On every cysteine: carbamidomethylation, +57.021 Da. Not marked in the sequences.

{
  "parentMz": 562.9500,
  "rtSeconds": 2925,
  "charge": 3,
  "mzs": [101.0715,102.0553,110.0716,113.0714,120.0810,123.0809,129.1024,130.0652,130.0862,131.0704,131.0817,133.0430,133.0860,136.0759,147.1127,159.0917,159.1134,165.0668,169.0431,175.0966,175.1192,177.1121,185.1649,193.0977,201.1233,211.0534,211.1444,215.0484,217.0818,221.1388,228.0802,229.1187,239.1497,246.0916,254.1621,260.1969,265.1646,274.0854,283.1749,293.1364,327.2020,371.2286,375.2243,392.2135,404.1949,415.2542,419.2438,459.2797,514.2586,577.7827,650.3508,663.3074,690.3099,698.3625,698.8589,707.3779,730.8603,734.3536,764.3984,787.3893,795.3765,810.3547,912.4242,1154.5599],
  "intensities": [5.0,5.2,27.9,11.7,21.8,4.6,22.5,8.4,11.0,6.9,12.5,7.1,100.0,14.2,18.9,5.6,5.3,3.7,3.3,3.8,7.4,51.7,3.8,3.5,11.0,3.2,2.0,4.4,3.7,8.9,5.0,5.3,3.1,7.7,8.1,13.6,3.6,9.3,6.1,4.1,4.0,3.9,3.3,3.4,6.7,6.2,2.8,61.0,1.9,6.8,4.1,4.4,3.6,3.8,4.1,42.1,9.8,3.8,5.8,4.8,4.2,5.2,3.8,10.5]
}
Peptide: (ac)-ACPRPEGLNFQDLK
Confidence in the match: 99%
Mods: acetylation on the N-terminus
Calculated mass: 1685.8195 Da
Bond coverage: 8 of 13
Protein match: Replication protein A 32 kDa subunit (RPA2, P15927)
Location: 218-231
Organism: Homo sapiens
Annotation:
ion	m/z
Q immonium	101.0715
E immonium	102.0553
F immonium	120.0810
y1-H2O	129.1024
y1-NH3	130.0862
C(cam) immonium	133.0430
y1	147.1127
a2	246.0916
y2	260.1969
b2	274.0854
y3	375.2243
y5	650.3508
y12-NH3^2	698.8589
y12^2	707.3779
y6	764.3984
y13^2	787.3893
b7	810.3547

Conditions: Biological source: Homo sapiens. The study examines how the apoptosis signal-regulating kinase (ASK1, ASK2, ASK3) signalosome assembles and what its stoichiometry is in human cells under stress from the lipid electrophile 4-hydroxynonenal (HNE). Tagged and endogenous ASK proteins were immunoprecipitated from cells treated with HNE or ethanol vehicle, with control pull-downs and ASK1 siRNA knockdown, then analysed by targeted mass spectrometry with calibration curves. Complexes were also separated by size exclusion chromatography. The sample: tag: HA. For digestion, trypsin was used. Fragmentation was carried out by HCD.